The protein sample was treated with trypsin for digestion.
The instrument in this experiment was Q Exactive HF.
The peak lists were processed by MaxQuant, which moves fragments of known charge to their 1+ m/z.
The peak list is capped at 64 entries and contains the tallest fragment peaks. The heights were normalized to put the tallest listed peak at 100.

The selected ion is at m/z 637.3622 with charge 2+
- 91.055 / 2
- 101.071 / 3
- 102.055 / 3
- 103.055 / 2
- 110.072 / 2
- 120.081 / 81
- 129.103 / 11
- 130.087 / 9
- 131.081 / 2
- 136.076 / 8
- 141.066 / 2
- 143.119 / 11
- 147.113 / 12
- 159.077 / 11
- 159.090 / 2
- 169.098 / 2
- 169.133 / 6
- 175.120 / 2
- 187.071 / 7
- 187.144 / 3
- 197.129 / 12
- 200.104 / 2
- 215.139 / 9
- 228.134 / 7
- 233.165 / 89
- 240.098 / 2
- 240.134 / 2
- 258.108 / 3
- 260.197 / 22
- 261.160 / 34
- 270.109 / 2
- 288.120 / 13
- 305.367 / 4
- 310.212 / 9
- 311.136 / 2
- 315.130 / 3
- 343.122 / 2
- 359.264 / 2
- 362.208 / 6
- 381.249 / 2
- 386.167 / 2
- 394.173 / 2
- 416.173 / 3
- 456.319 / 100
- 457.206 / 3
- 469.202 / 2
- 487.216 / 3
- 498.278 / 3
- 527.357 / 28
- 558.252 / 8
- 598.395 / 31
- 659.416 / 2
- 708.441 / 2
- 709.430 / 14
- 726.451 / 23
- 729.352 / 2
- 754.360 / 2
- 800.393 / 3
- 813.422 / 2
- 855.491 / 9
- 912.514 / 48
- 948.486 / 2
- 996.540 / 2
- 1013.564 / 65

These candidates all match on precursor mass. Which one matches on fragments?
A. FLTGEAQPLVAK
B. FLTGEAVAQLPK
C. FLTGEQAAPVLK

C, peptide FLTGEQAAPVLK.

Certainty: firm, 99%
Peak annotations: 147.11 y1, 260.20 y2, 359.26 y3, 456.32 y4, 527.36 y5, 598.40 y6, 726.45 y7, 855.49 y8, 912.51 y9, 1013.56 y10, 261.16 b2, 362.21 b3, 129.10 y1-H2O, 130.09 y1-NH3, 709.43 y7-NH3, 996.54 y10-NH3, 498.28 y10-H2O^2+, 729.35 b7-H2O, 800.39 b8-H2O, 233.17 a2, 131.08 int TG-CO, 141.07 int TG-H2O, 159.08 int TG, 169.10 int AP, 169.13 int PV-CO, 187.07 int GE, 187.14 int LT-CO, 197.13 int PV, 200.10 int QA, 215.14 int LT, 240.10 int EQ-H2O, 240.13 int AAP, 258.11 int EQ, 270.11 int TGE-H2O, 288.12 int TGE, 310.21 int PVL, 315.13 int GEQ, 381.25 int APVL, 386.17 int GEQA, 101.07 Imm-Q, 102.06 Imm-E, 120.08 Imm-F